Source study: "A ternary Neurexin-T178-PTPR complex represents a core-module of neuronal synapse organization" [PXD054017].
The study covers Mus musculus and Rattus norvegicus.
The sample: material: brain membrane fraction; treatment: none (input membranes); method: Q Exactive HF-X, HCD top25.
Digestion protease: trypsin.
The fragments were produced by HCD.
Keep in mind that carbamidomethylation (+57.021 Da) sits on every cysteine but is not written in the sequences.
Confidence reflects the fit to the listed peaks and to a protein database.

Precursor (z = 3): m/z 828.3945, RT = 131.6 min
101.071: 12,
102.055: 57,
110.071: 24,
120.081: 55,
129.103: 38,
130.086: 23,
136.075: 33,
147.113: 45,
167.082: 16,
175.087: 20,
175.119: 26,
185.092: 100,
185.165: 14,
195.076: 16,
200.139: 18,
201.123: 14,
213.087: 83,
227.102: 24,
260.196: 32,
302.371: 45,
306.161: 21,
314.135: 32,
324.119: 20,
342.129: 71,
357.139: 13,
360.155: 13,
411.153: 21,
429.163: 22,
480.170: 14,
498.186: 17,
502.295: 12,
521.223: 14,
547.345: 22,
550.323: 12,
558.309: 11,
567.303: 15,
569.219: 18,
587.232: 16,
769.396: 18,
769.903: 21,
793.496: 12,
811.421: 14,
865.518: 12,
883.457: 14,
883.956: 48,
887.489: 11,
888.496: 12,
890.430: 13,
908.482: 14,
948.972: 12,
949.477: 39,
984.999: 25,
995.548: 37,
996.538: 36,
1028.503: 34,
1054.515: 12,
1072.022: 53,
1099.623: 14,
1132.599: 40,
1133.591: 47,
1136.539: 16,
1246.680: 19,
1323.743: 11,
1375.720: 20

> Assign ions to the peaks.
y1: 147.113
y2: 260.196
y5: 547.345
y9: 995.548
y10: 1132.599
y13++: 769.396
y15++: 883.457
y16++: 948.972
b2: 213.087
b3: 342.129
b4: 429.163
b6: 587.232
y1-H2O: 129.103
y1-NH3: 130.086
b2-H2O: 195.076
b3-H2O: 324.119
b4-H2O: 411.153
b5-H2O: 498.186
b6-H2O: 569.219
a2: 185.092
a3: 314.135
SL internal: 201.123
PE internal: 227.102
MLD internal: 360.155
LDYE internal: 521.223
imm. E: 102.055
imm. H: 110.071
imm. F: 120.081
imm. Y: 136.075
y13++ 13C: 769.903
y9 13C: 996.538
y10 13C: 1133.591

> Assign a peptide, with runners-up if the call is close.
DPESSAMLDYELHSDFVSSLIK
ID confidence: high
Close rivals: nothing close

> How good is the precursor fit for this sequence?
Since the calculated m/z is 828.3931, the error works out to +1.7 ppm.